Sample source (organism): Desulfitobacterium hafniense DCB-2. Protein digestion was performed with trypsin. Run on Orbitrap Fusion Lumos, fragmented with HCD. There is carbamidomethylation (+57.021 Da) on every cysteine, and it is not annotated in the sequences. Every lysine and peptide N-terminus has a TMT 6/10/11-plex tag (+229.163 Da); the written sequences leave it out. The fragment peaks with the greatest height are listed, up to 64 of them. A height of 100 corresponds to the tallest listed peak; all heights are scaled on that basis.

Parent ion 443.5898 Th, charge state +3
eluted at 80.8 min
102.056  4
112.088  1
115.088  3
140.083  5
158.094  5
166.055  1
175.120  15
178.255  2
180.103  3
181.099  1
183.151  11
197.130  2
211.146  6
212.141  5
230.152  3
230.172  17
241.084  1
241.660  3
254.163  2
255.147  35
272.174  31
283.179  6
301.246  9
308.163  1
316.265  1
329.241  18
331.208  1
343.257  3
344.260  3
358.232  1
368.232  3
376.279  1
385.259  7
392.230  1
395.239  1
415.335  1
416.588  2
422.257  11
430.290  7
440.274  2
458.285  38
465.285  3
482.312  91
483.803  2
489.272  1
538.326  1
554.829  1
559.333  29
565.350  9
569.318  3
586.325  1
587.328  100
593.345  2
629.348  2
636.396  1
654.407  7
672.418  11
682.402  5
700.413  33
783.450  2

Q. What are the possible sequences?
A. {"VEELM[Oxidation]PLPR": "99%"}

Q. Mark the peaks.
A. 102.056: E immonium; 112.088: R-17 immonium; 158.094: y1-17; 175.120: y1; 183.151: internal PL-28; 211.146: internal PL; 230.172: cleaved tag; 241.660: y4^2+; 254.163: y2-18; 255.147: y2-17; 272.174: y2; 301.246: a1; 329.241: b1; 368.232: y3-17; 385.259: y3; 422.257: precursor-64^3+; 430.290: a2; 440.274: b2-18; 458.285: b2; 465.285: y4-17; 482.312: y4; 559.333: a3; 565.350: y5-64; 569.318: b3-18; 587.328: b3; 629.348: y5; 672.418: a4; 682.402: b4-18; 700.413: b4; 783.450: b5-64

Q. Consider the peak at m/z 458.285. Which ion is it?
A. Identity of m/z 458.285: b2 - the first 2 residues (VE), charge 1+.